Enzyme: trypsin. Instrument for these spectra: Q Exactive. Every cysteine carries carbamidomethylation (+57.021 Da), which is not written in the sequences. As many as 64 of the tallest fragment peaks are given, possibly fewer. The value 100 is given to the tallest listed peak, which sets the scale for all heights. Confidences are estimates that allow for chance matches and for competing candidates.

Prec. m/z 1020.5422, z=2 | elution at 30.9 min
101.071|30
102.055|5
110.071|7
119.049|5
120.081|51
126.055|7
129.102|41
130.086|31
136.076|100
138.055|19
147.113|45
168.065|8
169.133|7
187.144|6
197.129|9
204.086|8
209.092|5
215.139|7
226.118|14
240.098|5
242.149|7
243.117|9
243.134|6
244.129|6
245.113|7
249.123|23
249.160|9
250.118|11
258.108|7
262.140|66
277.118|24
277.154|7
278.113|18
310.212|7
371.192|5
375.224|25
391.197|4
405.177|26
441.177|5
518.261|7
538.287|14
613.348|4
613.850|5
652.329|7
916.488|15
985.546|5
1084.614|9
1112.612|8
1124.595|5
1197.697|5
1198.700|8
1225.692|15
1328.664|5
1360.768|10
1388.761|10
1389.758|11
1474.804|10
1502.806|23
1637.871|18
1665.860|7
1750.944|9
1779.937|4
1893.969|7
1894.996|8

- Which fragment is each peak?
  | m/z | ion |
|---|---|
| 147.11 | y_1 |
| 262.14 | y_2 |
| 375.22 | y_3 |
| 538.29 | y_4 |
| 652.33 | y_5 |
| 1124.60 | y_9 |
| 277.12 | b_2 |
| 405.18 | b_3 |
| 518.26 | b_4 |
| 916.49 | b_7 |
| 1112.61 | b_9 |
| 1225.69 | b_10 |
| 613.35 | b_10++ |
| 1388.76 | b_11 |
| 1502.81 | b_12 |
| 1665.86 | b_13 |
| 1893.97 | b_15 |
| 129.10 | y_1-H2O |
| 130.09 | y_1-NH3 |
| 244.13 | y_2-H2O |
| 245.11 | y_2-NH3 |
| 249.12 | a_2 |
| 1084.61 | a_9 |
| 1197.70 | a_10 |
| 1360.77 | a_11 |
| 1474.80 | a_12 |
| 1637.87 | a_13 |
| 169.13 | internal PV-CO |
| 197.13 | internal PV |
| 215.14 | internal LE-CO |
| 240.10 | internal EQ-H2O |
| 242.15 | internal QL |
| 243.13 | internal LE |
| 249.16 | internal LY-CO |
| 250.12 | internal YN-CO |
| 258.11 | internal EQ |
| 277.15 | internal LY |
| 278.11 | internal YN |
| 310.21 | internal PVL |
| 371.19 | internal EQL |
| 391.20 | internal LYN |
| 441.18 | internal YNY |
| 101.07 | Q immonium |
| 102.06 | E immonium |
| 120.08 | F immonium |
| 136.08 | Y immonium |
| 613.85 | b_10++ isotope |
| 1389.76 | b_11 isotope |

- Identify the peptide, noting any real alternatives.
  * FEQLELRPVLYNYLDK [99%]

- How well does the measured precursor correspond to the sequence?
  Expected m/z 1020.5437; deviation -1.4 ppm.

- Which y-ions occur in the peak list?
  y1, y2, y3, y4, y5 and y9.

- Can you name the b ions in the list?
  b2, b3, b4, b7, b9, b10, b11, b12, b13 and b15.